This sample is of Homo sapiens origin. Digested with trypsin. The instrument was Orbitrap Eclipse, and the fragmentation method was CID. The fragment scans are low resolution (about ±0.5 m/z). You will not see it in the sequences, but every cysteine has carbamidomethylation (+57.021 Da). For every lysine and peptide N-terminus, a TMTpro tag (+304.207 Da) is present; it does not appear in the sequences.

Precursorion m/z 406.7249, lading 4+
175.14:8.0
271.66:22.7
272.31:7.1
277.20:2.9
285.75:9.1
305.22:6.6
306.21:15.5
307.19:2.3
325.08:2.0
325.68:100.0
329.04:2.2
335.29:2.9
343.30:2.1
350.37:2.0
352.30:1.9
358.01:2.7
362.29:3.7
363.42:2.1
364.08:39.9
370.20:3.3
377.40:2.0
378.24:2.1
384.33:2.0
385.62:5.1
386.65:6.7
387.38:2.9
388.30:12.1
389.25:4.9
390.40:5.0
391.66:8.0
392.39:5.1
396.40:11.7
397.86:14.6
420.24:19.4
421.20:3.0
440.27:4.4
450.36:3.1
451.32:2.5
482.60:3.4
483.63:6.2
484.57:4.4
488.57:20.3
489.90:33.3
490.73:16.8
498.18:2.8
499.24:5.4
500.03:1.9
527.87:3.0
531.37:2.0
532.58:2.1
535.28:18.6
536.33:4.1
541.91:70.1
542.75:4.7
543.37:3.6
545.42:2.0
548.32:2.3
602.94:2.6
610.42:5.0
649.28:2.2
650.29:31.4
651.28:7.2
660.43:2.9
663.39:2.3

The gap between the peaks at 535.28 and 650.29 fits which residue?
The gap comes to 115.01. The residue that fits is aspartate (D), residue mass 115.03.

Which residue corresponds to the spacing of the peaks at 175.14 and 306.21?
Observed difference: 131.07. Matching residue: methionine (M). Residue mass: 131.04.

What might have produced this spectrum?
DDDKHVMR [0.99]

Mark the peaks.
325.68: y5^3 or b3^2 | 541.91: b4^2 | 364.08: y6^3 | 650.29: b3 | 271.66: y4^2 | 420.24: b1 | 535.28: b2 | 306.21: y2 | 388.30: y3-17 | 175.14: y1 | 651.28: b3 13C | 421.20: b1 13C